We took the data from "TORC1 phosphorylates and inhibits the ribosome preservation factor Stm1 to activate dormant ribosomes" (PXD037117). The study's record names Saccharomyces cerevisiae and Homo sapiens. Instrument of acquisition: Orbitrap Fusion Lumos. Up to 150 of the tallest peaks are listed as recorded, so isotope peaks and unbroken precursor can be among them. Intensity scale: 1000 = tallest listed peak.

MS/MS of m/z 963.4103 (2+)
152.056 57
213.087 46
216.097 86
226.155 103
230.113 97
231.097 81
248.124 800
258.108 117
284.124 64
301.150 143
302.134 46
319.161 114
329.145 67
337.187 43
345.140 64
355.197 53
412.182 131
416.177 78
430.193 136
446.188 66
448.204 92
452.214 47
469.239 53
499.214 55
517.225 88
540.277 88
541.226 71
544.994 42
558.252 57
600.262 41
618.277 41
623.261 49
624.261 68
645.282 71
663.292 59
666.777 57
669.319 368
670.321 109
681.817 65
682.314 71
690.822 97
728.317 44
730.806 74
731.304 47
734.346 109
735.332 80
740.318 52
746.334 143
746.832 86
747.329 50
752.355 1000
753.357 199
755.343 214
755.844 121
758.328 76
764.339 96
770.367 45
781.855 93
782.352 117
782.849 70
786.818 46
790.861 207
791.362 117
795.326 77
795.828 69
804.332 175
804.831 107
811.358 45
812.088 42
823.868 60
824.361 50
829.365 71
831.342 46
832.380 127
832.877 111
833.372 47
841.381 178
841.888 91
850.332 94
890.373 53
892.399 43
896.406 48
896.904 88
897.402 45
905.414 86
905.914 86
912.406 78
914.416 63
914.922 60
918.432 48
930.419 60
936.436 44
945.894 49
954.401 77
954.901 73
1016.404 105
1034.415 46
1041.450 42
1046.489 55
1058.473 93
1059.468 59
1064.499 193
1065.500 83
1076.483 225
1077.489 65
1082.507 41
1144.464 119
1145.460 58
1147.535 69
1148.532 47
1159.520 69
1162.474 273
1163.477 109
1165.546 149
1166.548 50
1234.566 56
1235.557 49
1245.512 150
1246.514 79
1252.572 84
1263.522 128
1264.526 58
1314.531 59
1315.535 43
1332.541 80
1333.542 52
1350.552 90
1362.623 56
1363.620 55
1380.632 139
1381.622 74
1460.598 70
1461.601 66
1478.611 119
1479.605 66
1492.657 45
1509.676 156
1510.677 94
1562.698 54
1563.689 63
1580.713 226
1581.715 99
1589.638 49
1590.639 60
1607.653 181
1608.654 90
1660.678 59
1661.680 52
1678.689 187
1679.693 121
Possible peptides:
  KPENAET(+79.97)PSQTSQEATQ - 98%
Monoisotopic mass: 1924.8051 Da; Bonds covered: 14 of 16; Observed mass: 1924.806 Da; Residues the ladder does not order: K1-P2, P8-S9
Matched peaks:
* 216.10 = int. SQ
* 226.16 = b2
* 230.11 = y2-H2O
* 231.10 = y2-NH3
* 248.12 = y2
* 258.11 = int. QE
* 301.15 = y3-H2O
* 302.13 = y3-NH3
* 319.16 = y3
* 329.15 = int. QEA
* 337.19 = b3-H2O
* 345.14 = int. SQE
* 355.20 = b3
* 412.18 = int. PENA
* 416.18 = int. SQEA
* 430.19 = y4-H2O
* 446.19 = int. TSQE
* 448.20 = y4
* 452.21 = b4-NH3
* 469.24 = b4
* 540.28 = b5
* 541.23 = int. PENAE
* 558.25 = y5-H2O
* 623.26 = b11-H2O++
* 645.28 = y6-H2O
* 663.29 = y6
* 666.78 = b12-H2O++
* 669.32 = b6
* 670.32 = b6 M+1
* 690.82 = b13-H3PO4++
* 730.81 = b13-H2O++
* 731.30 = b13-H2O++ M+1
* 746.33 = y7-H2O
* 747.33 = y7-H2O M+1
* 752.36 = b7-H3PO4
* 753.36 = b7-H3PO4 M+1
* 755.34 = b14-H3PO4++
* 755.84 = b14-H3PO4++ M+1
* 764.34 = y7
* 790.86 = b15-H3PO4++
* 791.36 = b15-H3PO4++ M+1
* 795.33 = b14-H2O++
* 795.83 = b14-H2O++ M+1
* 804.33 = b14++
* 804.83 = b14++ M+1
* 831.34 = b15-NH3++
* 841.38 = b16-H3PO4++
* 841.89 = b16-H3PO4++ M+1
* 850.33 = b7
* 890.37 = b16++
* 892.40 = y8
* 914.42 = parent-H3PO4++
* 914.92 = parent-H3PO4++ M+1
* 936.44 = b9-H3PO4
* 954.40 = parent-H2O++
* 954.90 = parent-H2O++ M+1
* 1016.40 = b9-H2O
* 1034.42 = b9
* 1058.47 = y10-H2O
* 1059.47 = y10-H2O M+1
* 1064.50 = b10-H3PO4
* 1065.50 = b10-H3PO4 M+1
* 1076.48 = y10
* 1077.49 = y10 M+1
* 1144.46 = b10-H2O
* 1145.46 = b10-H2O M+1
* 1159.52 = y11-H3PO4
* 1162.47 = b10
* 1163.48 = b10 M+1
* 1165.55 = b11-H3PO4
* 1166.55 = b11-H3PO4 M+1
* 1245.51 = b11-H2O
* 1246.51 = b11-H2O M+1
* 1252.57 = b12-H3PO4
* 1263.52 = b11
* 1264.53 = b11 M+1
* 1332.54 = b12-H2O
* 1333.54 = b12-H2O M+1
* 1350.55 = b12
* 1380.63 = b13-H3PO4
* 1381.62 = b13-H3PO4 M+1
* 1460.60 = b13-H2O
* 1461.60 = b13-H2O M+1
* 1478.61 = b13
* 1479.61 = b13 M+1
* 1509.68 = b14-H3PO4
* 1510.68 = b14-H3PO4 M+1
* 1580.71 = b15-H3PO4
* 1581.72 = b15-H3PO4 M+1
* 1589.64 = b14-H2O
* 1590.64 = b14-NH3
* 1607.65 = b14
* 1608.65 = b14 M+1
* 1660.68 = b15-H2O
* 1661.68 = b15-H2O M+1
* 1678.69 = b15
* 1679.69 = b15 M+1